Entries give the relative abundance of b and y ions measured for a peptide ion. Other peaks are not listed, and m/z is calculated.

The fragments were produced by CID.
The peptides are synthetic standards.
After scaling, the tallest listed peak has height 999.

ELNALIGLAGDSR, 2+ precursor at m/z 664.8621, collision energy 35
243.134 9 b2
262.151 178 y2
309.664 1 y6++
338.175 1 y7++
357.177 25 b3
377.178 60 y3
394.717 1 y8++
428.214 67 b4
434.199 361 y4
451.259 3 y9++
486.777 1 y10++
505.237 372 y5
541.298 201 b5
543.799 23 y11++
600.341 9 y12++
618.321 153 y6
654.382 256 b6
675.342 999 y7
711.404 68 b7
788.426 498 y8
824.488 141 b8
895.525 240 b9
901.510 154 y9
952.546 45 b10
972.547 46 y10
1067.573 43 b11
1086.590 46 y11
1154.605 11 b12
1199.674 1 y12

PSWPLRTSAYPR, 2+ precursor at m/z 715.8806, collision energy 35
272.172 196 y2
369.208 56 b6++
371.171 175 b3
435.235 84 y3
463.248 41 b8++
468.224 59 b4
482.272 26 y8++
506.272 92 y4
530.799 369 y9++
580.298 34 b10++
581.308 63 b5
593.304 187 y5
623.838 287 y10++
667.354 301 y11++
694.352 977 y6
737.409 148 b6
838.457 66 b7
850.453 63 y7
925.489 36 b8
963.537 38 y8
996.526 204 b9
1060.590 110 y9
1159.589 999 b10
1246.669 13 y10
1256.642 376 b11
1333.701 10 y11

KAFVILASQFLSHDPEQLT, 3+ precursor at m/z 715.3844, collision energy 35
223.642 1 b4++
233.150 16 y2
280.184 1 b5++
347.208 2 b3
361.208 7 y3
372.244 3 b7++
420.198 1 y7++
446.276 8 b4
463.714 2 y8++
479.790 4 b9++
490.251 2 y4
553.324 23 b10++
559.360 14 b5
587.304 15 y5
593.791 5 y10++
609.866 24 b11++
653.382 14 b12++
657.820 6 y11++
672.444 34 b6
701.336 14 y12++
702.330 17 y6
721.911 16 b13++
736.854 1 y13++
743.481 10 b7
779.425 158 b14++
793.396 3 y14++
827.951 39 b15++
830.513 8 b8
839.389 8 y7
892.473 150 b16++
899.473 4 y16++
926.421 10 y8
956.502 999 b17++
1008.525 8 y18++
1013.044 126 b18++
1039.505 2 y9
1105.641 7 b10
1186.574 1 y10
1218.724 5 b11
1305.757 2 b12
1314.632 1 y11
1442.815 1 b13
1557.842 3 b14
1585.786 1 y14
1783.938 1 b16

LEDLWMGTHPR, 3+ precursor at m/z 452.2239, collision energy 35
175.119 31 y1
205.119 11 y3++
243.134 206 b2
255.643 7 y4++
272.172 48 y2
284.154 26 y5++
349.674 45 y6++
358.161 62 b3
409.231 41 y3
442.713 331 y7++
471.245 14 b4
499.255 114 y8++
510.278 17 y4
542.250 9 b9++
556.769 999 y9++
567.300 76 y5
590.776 7 b10++
621.290 364 y10++
657.324 20 b5
698.340 45 y6
788.365 4 b6
845.386 2 b7
884.420 8 y7
946.434 1 b8

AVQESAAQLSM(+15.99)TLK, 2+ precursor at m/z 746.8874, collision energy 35
260.197 39 y2
299.171 52 b3
361.245 328 y3
428.214 83 b4
454.250 6 y8++
508.280 496 y4
515.246 99 b5
533.284 7 y10++
586.283 230 b6
595.312 999 y5
657.320 352 b7
661.835 571 y12++
708.396 528 y6
711.369 45 y13++
785.379 247 b8
836.455 573 y7
898.463 709 b9
907.492 685 y8
978.529 338 y9
985.495 458 b10
1065.561 327 y10
1132.530 283 b11
1194.604 194 y11
1233.578 83 b12
1322.662 21 y12
1346.662 308 b13

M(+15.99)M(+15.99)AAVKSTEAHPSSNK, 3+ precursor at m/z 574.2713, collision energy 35
261.156 11 y2
295.078 121 b2
332.661 5 b6++
335.169 86 y6++
348.188 20 y3
366.115 71 b3
370.688 213 y7++
435.209 32 y8++
435.220 32 y4
437.152 83 b4
485.733 38 y9++
491.223 34 b9++
529.249 262 y10++
532.273 999 y5
536.221 109 b5
593.297 140 y11++
595.271 332 b11++
642.831 190 y12++
643.797 7 b12++
664.316 25 b6
669.331 109 y6
678.349 323 y13++
687.313 53 b13++
713.868 755 y14++
730.829 29 b14++
740.369 105 y7
751.348 26 b7
787.386 214 y15++
787.851 214 b15++
852.395 9 b8
869.411 44 y8
970.459 9 y9
981.438 113 b9
1052.475 71 b10
1057.491 52 y10
1189.534 13 b11

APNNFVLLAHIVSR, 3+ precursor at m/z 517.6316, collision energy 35
169.097 28 b2
175.119 25 y1
181.113 3 y3++
262.151 39 y2
283.140 12 b3
306.185 190 y5++
341.703 120 y6++
361.219 227 y3
397.183 47 b4
398.245 126 y7++
454.787 302 y8++
474.303 291 y4
504.322 352 y9++
539.296 217 b10++
544.251 48 b5
577.856 223 y10++
595.838 90 b11++
611.362 188 y5
634.877 216 y11++
643.320 33 b6
645.372 10 b12++
682.399 137 y6
688.888 10 b13++
691.899 999 y12++
740.425 172 y13++
756.404 57 b7
795.484 72 y7
869.488 43 b8
908.568 64 y8
940.525 38 b9
1007.636 25 y9
1077.584 5 b10
1154.704 5 y10
1190.668 1 b11
1268.747 1 y11

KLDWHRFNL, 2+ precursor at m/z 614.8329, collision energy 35
242.186 75 b2
246.145 15 y2
272.150 4 b4++
275.161 2 y4++
343.690 21 y5++
357.213 217 b3
393.213 19 y3
418.730 35 b6++
436.730 68 y6++
492.264 102 b7++
494.243 175 y7++
543.293 68 b4
549.286 999 b8++
549.314 999 y4
550.785 415 y8++
680.352 101 b5
686.373 324 y5
836.453 75 b6
872.453 582 y6
983.521 34 b7
987.480 385 y7
1097.564 5 b8
1100.564 181 y8

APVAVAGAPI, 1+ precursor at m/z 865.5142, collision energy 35
268.166 15 b3
300.192 1 y3
339.203 21 b4
357.213 1 y4
428.250 3 y5
438.271 48 b5
509.308 57 b6
527.319 9 y6
566.330 147 b7
598.356 6 y7
637.367 999 b8
697.424 3 y8
734.420 20 b9
794.477 1 y9

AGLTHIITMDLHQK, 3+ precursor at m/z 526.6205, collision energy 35
147.113 1 y1
206.619 25 y3++
240.632 49 b5++
242.150 62 b3
263.161 215 y4++
275.171 207 y2
297.174 22 b6++
320.674 100 y5++
343.198 61 b4
353.716 44 b7++
404.240 92 b8++
412.230 348 y3
469.760 36 b9++
480.257 107 b5
493.260 129 y8++
525.314 3 y4
527.273 2 b10++
549.802 102 y9++
583.816 19 b11++
593.341 314 b6
618.332 431 y10++
640.341 667 y5
652.345 305 b12++
668.856 952 y11++
706.425 329 b7
716.374 385 b13++
725.398 999 y12++
753.909 954 y13++
771.382 418 y6
807.472 269 b8
872.429 515 y7
938.513 29 b9
985.514 156 y8
1053.540 146 b10
1098.598 65 y9
1166.624 66 b11
1235.656 2 y10
1303.683 3 b12
1336.704 1 y11